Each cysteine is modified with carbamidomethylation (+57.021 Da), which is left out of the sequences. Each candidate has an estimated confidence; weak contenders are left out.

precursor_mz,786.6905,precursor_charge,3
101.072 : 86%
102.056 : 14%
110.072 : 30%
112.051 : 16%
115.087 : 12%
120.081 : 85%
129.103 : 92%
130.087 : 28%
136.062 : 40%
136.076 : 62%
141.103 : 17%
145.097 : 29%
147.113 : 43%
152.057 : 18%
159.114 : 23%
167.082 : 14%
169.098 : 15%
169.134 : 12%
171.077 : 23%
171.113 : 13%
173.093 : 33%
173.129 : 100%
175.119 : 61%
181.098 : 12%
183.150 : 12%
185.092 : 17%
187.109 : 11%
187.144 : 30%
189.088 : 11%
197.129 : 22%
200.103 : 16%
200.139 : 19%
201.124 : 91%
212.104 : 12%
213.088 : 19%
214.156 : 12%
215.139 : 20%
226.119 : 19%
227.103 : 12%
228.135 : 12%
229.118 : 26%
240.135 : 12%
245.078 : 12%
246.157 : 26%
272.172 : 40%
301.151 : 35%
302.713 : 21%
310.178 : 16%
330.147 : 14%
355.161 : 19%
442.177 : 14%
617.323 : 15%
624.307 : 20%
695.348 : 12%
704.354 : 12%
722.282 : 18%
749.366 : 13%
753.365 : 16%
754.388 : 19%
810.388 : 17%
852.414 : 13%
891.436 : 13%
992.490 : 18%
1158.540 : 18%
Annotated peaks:
- y1, 175.12
- y2, 246.16
- y5, 617.32
- y6, 754.39
- y7, 891.44
- y8, 992.49
- y13^2, 704.35
- y15^2, 810.39
- b2, 201.12
- y13-H2O^2, 695.35
- y14-NH3^2, 753.37
- a2, 173.13
- GAV internal, 228.14
- imm. E, 102.06
- imm. H, 110.07
Sequences that fit:
- TVVEET[Phospho]PDSTGAVTHHEIEAR 85%
- anything else 15%
Precursor mass error: -1.7 ppm
Matched intensity: 28%
Backbone bonds with an ion: 9 of 20
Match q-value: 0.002
Source protein: Uncharacterized protein (NCU02809, Q7SEK5)
Residues: 113-133
Organism: Neurospora crassa
Observed mass: 2357.050 Da
Specificity: one end was not made by the enzyme
Order not shown by the fragments: T1-V2, V3-T6, P7-D8, S9-V13, E17-E19

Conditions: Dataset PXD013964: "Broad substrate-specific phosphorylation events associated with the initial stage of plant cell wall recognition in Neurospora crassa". This sample is of Neurospora crassa origin. The digest was prepared with trypsin. Measurements were performed with Q Exactive as the instrument.